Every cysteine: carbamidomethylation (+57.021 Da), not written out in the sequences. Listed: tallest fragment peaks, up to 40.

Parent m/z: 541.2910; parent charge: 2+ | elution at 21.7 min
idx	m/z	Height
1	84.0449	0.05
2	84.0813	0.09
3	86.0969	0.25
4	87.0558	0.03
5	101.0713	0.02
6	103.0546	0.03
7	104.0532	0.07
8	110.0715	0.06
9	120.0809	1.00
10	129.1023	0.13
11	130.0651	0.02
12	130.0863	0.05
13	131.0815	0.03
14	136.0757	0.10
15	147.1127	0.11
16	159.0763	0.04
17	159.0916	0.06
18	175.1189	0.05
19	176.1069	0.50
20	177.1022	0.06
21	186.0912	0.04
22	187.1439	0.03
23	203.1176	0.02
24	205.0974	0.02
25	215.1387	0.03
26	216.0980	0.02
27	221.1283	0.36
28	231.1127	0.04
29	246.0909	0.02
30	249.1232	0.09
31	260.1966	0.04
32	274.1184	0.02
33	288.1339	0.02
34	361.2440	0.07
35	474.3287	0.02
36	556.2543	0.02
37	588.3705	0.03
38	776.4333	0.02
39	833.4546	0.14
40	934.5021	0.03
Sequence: FTGGMNLTLK
Probability: 99%
Calculated monoisotopic mass: 1080.5638 Da | Share of listed intensity explained: 72% | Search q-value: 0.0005 | Order not fixed by the main ion series: G4-M5
Labelled peaks:
imm K-NH3	84.0813
imm L/I	86.0969
imm N	87.0558
imm M	104.0532
imm F	120.0809
y1-H2O	129.1023
y1-NH3	130.0863
internal TG-CO	131.0815
y1	147.1127
internal TG	159.0763
internal LT-CO	187.1439
internal LT	215.1387
internal TGG	216.0980
a2	221.1283
b2-H2O	231.1127
internal MN	246.0909
b2	249.1232
y2	260.1966
b3-H2O	288.1339
y3	361.2440
y4	474.3287
y5	588.3705
y7	776.4333
y8	833.4546
y9	934.5021

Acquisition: Proteolysis: trypsin. The spectra come from Q Exactive, and fragmentation was by HCD.